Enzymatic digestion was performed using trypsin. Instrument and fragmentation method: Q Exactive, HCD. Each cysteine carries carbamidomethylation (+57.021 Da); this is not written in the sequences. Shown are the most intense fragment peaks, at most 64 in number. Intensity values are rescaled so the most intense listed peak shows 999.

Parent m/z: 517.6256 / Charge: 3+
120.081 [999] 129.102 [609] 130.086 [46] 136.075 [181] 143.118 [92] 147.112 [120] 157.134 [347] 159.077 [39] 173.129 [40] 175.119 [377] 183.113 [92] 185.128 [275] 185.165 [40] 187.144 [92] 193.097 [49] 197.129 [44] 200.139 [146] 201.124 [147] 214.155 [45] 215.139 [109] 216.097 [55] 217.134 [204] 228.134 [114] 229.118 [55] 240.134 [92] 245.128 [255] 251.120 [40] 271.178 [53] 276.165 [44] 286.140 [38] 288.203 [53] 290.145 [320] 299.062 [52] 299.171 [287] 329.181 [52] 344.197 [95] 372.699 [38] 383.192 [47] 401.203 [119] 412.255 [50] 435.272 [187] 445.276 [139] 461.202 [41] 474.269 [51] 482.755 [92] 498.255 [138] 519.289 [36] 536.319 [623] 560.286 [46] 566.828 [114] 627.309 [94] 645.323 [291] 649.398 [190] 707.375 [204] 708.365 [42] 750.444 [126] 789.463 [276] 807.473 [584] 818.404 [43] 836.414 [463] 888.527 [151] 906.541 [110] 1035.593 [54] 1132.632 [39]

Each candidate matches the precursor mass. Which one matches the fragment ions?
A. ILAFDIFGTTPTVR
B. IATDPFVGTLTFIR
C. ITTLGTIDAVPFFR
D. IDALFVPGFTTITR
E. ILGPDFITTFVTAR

Candidate B: IATDPFVGTLTFIR.

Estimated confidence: almost certain, 99%
Identified fragments: 120.081 imm F, 157.134 a2, 159.077 int(GT), 175.119 y1, 185.128 b2, 187.144 int(TL-28), 197.129 int(TL-18), 215.139 int(TL), 217.134 int(PF-28), 245.128 int(PF), 271.178 y2-17, 288.203 y2, 344.197 int(PFV), 383.192 b4-18, 401.203 b4, 435.272 y3, 461.202 int(TDPF), 498.255 b5, 519.289 y4-17, 536.319 y4, 566.828 y10-18^2+, 627.309 b6-18, 645.323 b6, 649.398 y5, 750.444 y6, 789.463 y7-18, 807.473 y7, 888.527 y8-18, 906.541 y8, 1035.593 y9-18